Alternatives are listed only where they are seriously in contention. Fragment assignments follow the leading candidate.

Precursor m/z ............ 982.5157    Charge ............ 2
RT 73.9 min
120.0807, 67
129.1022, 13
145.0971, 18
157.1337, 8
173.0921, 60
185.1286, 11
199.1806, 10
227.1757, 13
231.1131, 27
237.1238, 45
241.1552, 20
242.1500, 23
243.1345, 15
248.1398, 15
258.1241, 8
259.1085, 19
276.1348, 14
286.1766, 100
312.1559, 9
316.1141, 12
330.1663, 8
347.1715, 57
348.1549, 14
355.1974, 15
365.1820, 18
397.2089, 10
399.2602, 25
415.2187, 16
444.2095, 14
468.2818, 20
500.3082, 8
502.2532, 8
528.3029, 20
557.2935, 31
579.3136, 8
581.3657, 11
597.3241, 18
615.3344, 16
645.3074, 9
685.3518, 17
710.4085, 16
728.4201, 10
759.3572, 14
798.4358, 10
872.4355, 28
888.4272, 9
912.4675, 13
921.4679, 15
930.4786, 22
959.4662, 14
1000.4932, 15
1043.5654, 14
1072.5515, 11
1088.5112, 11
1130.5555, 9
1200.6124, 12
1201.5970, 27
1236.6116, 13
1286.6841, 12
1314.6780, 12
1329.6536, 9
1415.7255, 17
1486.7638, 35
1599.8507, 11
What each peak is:
Imm-F 120.0807
a2 145.0971
internal AI-CO 157.1337
b2 173.0921
internal AI 185.1286
internal IL-CO 199.1806
internal IL 227.1757
y2 237.1238
internal IQ 242.1500
internal LE 243.1345
internal QF-CO 248.1398
internal QF 276.1348
b3 286.1766
internal LES-H2O 312.1559
internal DEA 316.1141
internal LES 330.1663
y3-H2O 347.1715
y3-NH3 348.1549
y3 365.1820
b4 399.2602
internal KDEA 444.2095
a5 500.3082
b5 528.3029
b6-H2O 597.3241
b6 615.3344
b7-H2O 710.4085
b7 728.4201
b9-H2O 912.4675
y8 921.4679
b9 930.4786
b10 1043.5654
y11 1236.6116
b12 1286.6841
b13 1415.7255
b14 1486.7638
b15 1599.8507
Candidates: {"TAILESLSDIKDEAIQFA": "firm"}
Calculated monoisotopic mass: 1963.0150 Da
Precursor error: +0.9 ppm
Explained intensity: 66%
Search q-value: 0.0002
Species: Dehalobacter restrictus
Peptide ends: one end was not made by the enzyme
Residues the ladder does not order: T1-A2, S8-D9, K11-D12, F17-A18

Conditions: The sample analysed here came from Dehalobacter restrictus. Protease used: trypsin. The instrument in this experiment was Orbitrap Exploris 480; ions were fragmented by HCD.